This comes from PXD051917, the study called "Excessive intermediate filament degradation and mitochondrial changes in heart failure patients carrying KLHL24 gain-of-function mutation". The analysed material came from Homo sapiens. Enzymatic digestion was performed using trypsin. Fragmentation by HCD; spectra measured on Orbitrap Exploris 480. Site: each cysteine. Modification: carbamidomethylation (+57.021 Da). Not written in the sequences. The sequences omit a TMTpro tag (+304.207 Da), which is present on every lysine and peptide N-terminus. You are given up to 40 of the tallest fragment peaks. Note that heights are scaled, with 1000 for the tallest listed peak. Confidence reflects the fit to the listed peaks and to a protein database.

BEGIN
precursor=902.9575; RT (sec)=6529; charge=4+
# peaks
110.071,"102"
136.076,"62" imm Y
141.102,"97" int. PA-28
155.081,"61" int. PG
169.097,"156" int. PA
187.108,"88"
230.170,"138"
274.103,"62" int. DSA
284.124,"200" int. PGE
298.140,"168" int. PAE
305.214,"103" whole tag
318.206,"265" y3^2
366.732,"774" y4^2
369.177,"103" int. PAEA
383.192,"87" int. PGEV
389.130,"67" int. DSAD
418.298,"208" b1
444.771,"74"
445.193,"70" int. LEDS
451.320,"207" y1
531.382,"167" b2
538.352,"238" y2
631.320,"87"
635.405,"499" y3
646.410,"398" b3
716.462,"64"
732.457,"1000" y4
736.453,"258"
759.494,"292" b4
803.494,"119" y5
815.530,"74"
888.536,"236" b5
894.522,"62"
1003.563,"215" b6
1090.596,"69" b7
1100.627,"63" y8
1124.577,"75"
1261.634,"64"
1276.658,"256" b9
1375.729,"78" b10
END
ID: LIDLEDSADVGDQPGEVGYSGSPAEAPPSK [99%]
Modified residues: only the fixed ones
Elemental formula: C144[13C]14H248N34[15N]4O57
Theoretical neutral mass: 3607.8027 Da
Share of listed intensity explained: 85%
Bond coverage: 15 of 29
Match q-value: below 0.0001
Source protein: RalBP1-associated Eps domain-containing protein 1 (REPS1, Q96D71)
Position in protein: 371-400
Organism: Homo sapiens
Measured neutral mass: 3607.801 Da
Residues whose order the peaks leave open: A8-D9, G11-S22, P23-E25